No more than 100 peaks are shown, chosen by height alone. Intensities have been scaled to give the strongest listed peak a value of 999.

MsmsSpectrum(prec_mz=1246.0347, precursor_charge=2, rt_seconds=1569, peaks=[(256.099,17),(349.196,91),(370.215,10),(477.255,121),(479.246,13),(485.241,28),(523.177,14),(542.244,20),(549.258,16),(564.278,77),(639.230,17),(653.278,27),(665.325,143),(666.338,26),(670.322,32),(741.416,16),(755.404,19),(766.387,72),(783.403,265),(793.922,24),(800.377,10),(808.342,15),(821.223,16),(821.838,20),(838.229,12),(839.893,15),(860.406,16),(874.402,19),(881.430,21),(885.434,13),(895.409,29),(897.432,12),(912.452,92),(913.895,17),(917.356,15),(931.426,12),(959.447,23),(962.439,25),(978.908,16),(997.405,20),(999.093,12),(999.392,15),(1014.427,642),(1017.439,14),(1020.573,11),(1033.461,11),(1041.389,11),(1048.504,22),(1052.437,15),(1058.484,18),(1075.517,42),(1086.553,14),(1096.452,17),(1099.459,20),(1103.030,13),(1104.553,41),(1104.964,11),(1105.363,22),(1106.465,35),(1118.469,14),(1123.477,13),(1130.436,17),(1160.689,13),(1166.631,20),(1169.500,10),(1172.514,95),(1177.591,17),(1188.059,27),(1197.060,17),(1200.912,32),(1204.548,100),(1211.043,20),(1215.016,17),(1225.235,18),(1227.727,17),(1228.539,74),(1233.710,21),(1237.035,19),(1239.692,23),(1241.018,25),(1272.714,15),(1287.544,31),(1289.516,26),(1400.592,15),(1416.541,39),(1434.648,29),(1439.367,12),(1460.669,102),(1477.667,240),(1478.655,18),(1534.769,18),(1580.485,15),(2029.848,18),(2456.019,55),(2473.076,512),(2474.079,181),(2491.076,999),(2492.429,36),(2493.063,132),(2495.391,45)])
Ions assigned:
349.196 → y3 +MAK
477.255 → y4 +Q
564.278 → y5 +S
665.325 → y6 +T
766.387 → y7 +T
917.356 → y8 +C[Trioxidation]
1014.427 → y9 +P
1172.514 → y11 +GT
1287.544 → y12 +D
1416.541 → y13 +E
370.215 → b3 +QLQ
485.241 → b4 +D
670.322 → b6 +GQ
783.403 → b7 +I
912.452 → b8 +E
1075.517 → b9 +Y
1204.548 → b10 +E
1477.667 → b13 +DGT
997.405 → y9-NH3
1052.437 → y19-H2O²⁺
653.278 → b6-NH3
895.409 → b8-NH3
1058.484 → b9-NH3
1237.035 → prec-H2O²⁺
2491.076 → prec
Potential peptides:
- QLQDGQIEYEDGTPC[Trioxidation]TTSQMAK - probable
Mods: trioxidation on C15
Monoisotopic mass: 2490.0526 Da
Matched intensity: 58%
Precursor neutral mass: 2490.055 Da
Order not shown by the fragments: Q1-Q3, G5-Q6, G12-T13, M20-K22

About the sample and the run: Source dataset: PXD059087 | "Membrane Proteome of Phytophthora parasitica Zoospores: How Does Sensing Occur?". The sample derives from Phytophthora nicotianae. The proteins were cleaved with trypsin. Instrument: timsTOF Pro.